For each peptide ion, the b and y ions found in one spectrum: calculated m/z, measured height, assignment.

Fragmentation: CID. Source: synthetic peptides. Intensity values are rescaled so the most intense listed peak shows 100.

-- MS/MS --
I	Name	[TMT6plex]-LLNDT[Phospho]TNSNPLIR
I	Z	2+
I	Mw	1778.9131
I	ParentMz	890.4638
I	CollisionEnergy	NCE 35
mz | Abund | label
--- | --- | ---
343.254 | 42 | b1
401.287 | 6 | y3
456.338 | 29 | b2
457.756 | 33 | y8++
498.340 | 43 | y4
548.263 | 12 | y9++
570.381 | 24 | b3
605.777 | 8 | y10++
612.383 | 20 | y5
662.798 | 15 | y11++
685.408 | 100 | b4
699.415 | 20 | y6
719.340 | 12 | y12++
813.458 | 55 | y7
866.422 | 60 | b5
914.505 | 91 | y8
967.470 | 9 | b6
1081.513 | 15 | b7
1095.519 | 30 | y9
1168.545 | 6 | b8
1210.546 | 18 | y10
1282.588 | 22 | b9
1324.589 | 15 | y11
1379.641 | 3 | b10
1437.673 | 37 | y12
1492.725 | 2 | b11
1605.809 | 40 | b12

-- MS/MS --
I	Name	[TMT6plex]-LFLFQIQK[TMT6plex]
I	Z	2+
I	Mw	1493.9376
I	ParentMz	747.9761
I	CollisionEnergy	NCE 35
mz | Abund | label
--- | --- | ---
343.254 | 55 | b1
376.276 | 44 | y1
446.776 | 2 | y5++
490.323 | 88 | b2
503.318 | 3 | y6++
504.334 | 63 | y2
576.853 | 5 | y7++
603.407 | 93 | b3
617.418 | 57 | y3
750.475 | 19 | b4
878.534 | 68 | b5
892.545 | 100 | y5
991.618 | 43 | b6
1005.629 | 56 | y6
1119.676 | 26 | b7
1152.698 | 73 | y7

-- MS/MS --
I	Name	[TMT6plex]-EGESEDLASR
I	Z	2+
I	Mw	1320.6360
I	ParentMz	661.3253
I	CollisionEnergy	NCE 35
mz | Abund | label
--- | --- | ---
262.151 | 1 | y2
333.188 | 2 | y3
359.213 | 9 | b1
416.234 | 3 | b2
446.272 | 82 | y4
545.277 | 19 | b3
561.299 | 13 | y5
632.309 | 5 | b4
690.342 | 1 | y6
761.352 | 13 | b5
777.374 | 15 | y7
876.378 | 100 | b6
906.416 | 2 | y8
963.438 | 15 | y9
989.462 | 11 | b7
1060.500 | 12 | b8
1147.532 | 7 | b9

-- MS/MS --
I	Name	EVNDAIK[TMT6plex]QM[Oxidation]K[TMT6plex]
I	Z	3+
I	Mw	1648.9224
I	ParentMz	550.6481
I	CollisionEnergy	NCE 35
mz | Abund | label
--- | --- | ---
229.118 | 1 | b2
326.189 | 4 | y3++
376.276 | 21 | y1
458.188 | 2 | b4
500.287 | 7 | b7++
504.817 | 100 | y4++
523.311 | 26 | y2
529.225 | 14 | b5
561.359 | 22 | y5++
564.317 | 5 | b8++
596.878 | 8 | y6++
637.834 | 5 | b9++
642.309 | 7 | b6
651.370 | 24 | y3
654.391 | 9 | y7++
711.413 | 17 | y8++